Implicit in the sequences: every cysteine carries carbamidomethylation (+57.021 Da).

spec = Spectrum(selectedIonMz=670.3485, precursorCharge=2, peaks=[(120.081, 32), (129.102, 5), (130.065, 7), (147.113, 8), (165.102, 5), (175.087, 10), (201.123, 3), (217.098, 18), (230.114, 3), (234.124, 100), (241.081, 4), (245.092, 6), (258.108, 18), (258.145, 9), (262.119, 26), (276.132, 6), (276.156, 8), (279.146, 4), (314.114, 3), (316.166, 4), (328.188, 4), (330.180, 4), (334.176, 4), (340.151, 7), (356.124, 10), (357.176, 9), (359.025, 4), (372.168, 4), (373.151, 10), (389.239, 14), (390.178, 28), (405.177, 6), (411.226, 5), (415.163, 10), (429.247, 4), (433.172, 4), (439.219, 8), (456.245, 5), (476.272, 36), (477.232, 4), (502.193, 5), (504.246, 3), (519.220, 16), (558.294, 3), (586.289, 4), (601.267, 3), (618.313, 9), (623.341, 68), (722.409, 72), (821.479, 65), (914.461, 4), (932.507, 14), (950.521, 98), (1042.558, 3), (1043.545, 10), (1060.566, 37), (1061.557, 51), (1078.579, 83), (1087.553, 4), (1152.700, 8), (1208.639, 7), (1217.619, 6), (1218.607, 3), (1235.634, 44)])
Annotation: y(1) +K at 147.113 | y(2) +E at 276.156 | y(3) +L at 389.239 | y(4) +S at 476.272 | y(5) +F at 623.341 | y(6) +V at 722.409 | y(7) +V at 821.479 | y(8) +E at 950.521 | y(9) +Q at 1078.579 | b(2) +NF at 262.119 | b(3) +Q at 390.178 | b(4) +E at 519.220 | y(1)-H2O at 129.102 | y(2)-H2O at 258.145 | y(8)-H2O at 932.507 | y(9)-H2O at 1060.566 | y(9)-NH3 at 1061.557 | b(2)-NH3 at 245.092 | b(3)-H2O at 372.168 | b(3)-NH3 at 373.151 | b(4)-NH3 at 502.193 | b(5)-NH3 at 601.267 | a(2) at 234.124 | int(SL) at 201.123 | int(QE-CO) at 230.114 | int(QE) at 258.108 | int(FQ) at 276.132 | int(VFS-H2O) at 316.166 | int(EVV) at 328.188 | int(VFS) at 334.176 | int(QEV) at 357.176 | int(FQE) at 405.177 | int(QEVV) at 456.245 | int(FSLE) at 477.232 | int(FQEV) at 504.246 | Imm-F at 120.081
Shortlist:
* NFQEVVFSLEK 0.99
Chemical formula: C62H94N14O19 | Calculated monoisotopic mass: 1338.6820 Da | Cleavages seen: 9 of 10 | Neutral mass: 1338.682 Da | Order not shown by the fragments: N1-F2

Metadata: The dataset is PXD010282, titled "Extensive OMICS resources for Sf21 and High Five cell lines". Species listed for the study: Spodoptera frugiperda and Trichoplusia ni. Sample conditions: strain: High Five; material: cells; extract: tryptic peptides, high pH reversed-phase prefractionated; method: MaxQuant Andromeda peak list, HCD FTMS. Protein cleavage by trypsin. These are deconvoluted peaks, so an ion of higher charge, the precursor included, can appear at its 1+ m/z.